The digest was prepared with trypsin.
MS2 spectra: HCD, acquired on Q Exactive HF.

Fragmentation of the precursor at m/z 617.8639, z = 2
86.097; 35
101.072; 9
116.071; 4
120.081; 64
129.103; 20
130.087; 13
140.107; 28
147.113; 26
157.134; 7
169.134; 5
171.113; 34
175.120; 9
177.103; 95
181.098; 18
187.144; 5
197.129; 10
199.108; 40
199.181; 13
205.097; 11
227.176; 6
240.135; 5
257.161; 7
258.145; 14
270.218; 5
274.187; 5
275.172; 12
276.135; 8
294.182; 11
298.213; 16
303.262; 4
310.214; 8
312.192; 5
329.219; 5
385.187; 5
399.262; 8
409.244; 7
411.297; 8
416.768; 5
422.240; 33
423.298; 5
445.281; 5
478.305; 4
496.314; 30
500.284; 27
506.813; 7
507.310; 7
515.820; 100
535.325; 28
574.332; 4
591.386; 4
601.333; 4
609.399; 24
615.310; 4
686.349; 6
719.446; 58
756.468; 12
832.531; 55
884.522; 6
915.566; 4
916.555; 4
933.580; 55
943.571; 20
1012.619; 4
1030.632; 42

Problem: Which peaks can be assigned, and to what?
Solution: {"147.113": "y1 +K", "275.172": "y2 +Q", "422.240": "y3 +F", "535.325": "y4 +I", "719.446": "y5 +K[Propionyl]", "832.531": "y6 +I", "416.768": "y6++", "933.580": "y7 +T", "1030.632": "y8 +P", "515.820": "y8++", "205.097": "b2 +GF", "129.103": "y1-H2O", "130.087": "y1-NH3", "257.161": "y2-H2O", "258.145": "y2-NH3", "915.566": "y7-H2O", "916.555": "y7-NH3", "1012.619": "y8-H2O", "506.813": "y8-H2O++", "507.310": "y8-NH3++", "385.187": "b4-H2O", "177.103": "a2", "171.113": "int. PT-CO", "181.098": "int. PT-H2O", "199.108": "int. PT", "270.218": "int. IK[Propionyl]-CO", "276.135": "int. FQ", "294.182": "int. PTI-H2O", "298.213": "int. IK[Propionyl]", "312.192": "int. PTI", "399.262": "int. TIK[Propionyl]", "411.297": "int. IK[Propionyl]I", "445.281": "int. K[Propionyl]IF", "496.314": "int. PTIK[Propionyl]", "609.399": "int. PTIK[Propionyl]I", "756.468": "int. PTIK[Propionyl]IF", "86.097": "immonium L/I", "101.072": "immonium Q", "120.081": "immonium F"}

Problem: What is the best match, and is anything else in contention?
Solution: GFPTIK[Propionyl]IFQK [very likely, 90%]

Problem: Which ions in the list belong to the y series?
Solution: y1, y2, y3, y4, y5, y6, y7 and y8.

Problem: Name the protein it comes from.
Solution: Protein disulfide-isomerase A6 (PDIA6, Q15084), residues 236 to 245.

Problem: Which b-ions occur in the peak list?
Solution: b2.

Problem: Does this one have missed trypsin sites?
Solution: No missed cleavages.